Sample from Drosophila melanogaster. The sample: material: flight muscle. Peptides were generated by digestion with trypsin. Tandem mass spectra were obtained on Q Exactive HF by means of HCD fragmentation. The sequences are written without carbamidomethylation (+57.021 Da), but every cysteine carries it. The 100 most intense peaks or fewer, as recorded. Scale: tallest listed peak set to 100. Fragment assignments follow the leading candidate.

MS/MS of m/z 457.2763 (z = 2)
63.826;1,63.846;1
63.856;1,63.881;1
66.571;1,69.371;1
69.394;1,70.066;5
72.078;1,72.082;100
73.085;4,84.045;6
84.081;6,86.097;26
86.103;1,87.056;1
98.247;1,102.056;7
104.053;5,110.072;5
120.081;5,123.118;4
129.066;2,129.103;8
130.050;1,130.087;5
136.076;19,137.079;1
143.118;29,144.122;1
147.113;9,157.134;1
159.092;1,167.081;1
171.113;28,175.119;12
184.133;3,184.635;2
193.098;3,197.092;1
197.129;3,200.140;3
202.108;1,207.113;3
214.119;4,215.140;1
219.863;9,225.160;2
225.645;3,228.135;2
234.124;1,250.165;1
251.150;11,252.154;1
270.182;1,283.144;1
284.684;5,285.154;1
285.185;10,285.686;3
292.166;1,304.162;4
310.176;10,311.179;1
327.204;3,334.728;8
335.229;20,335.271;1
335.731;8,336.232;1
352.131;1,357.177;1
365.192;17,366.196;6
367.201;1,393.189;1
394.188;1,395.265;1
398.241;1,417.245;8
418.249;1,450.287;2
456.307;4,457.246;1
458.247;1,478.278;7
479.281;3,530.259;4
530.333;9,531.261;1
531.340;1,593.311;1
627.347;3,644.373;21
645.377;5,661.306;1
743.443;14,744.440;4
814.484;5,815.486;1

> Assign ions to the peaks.
175.12 [y1 +R]; 304.16 [y2 +E]; 417.25 [y3 +L]; 530.33 [y4 +L]; 644.37 [y5 +N]; 743.44 [y6 +V]; 814.48 [y7 +A]; 171.11 [b2 +VA]; 270.18 [b3 +V]; 627.35 [y5-NH3]; 143.12 [a2]; 200.14 [NL-CO internal]; 214.12 [VN internal]; 228.14 [NL internal]; 285.15 [AVN internal]; 327.20 [VNL internal]; 398.24 [AVNL internal]; 72.08 [immonium V]; 84.05 [immonium E-H2O]; 86.10 [immonium L/I]; 87.06 [immonium N]; 102.06 [immonium E]; 73.09 [immonium V iso1]; 144.12 [a2 iso1]; 418.25 [y3 iso1]; 531.34 [y4 iso1]; 645.38 [y5 iso1]; 744.44 [y6 iso1]; 815.49 [y7 iso1]

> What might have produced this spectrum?
1. VAVNLLER, 99%

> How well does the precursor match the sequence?
The error is -1.3 ppm, given a calculated m/z of 457.2769.

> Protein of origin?
Endoplasmic reticulum junction formation protein lunapark (Lnpk, Q7K2N0), residues 131 to 138.

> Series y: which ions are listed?
y1, y2, y3, y4, y5, y6 and y7.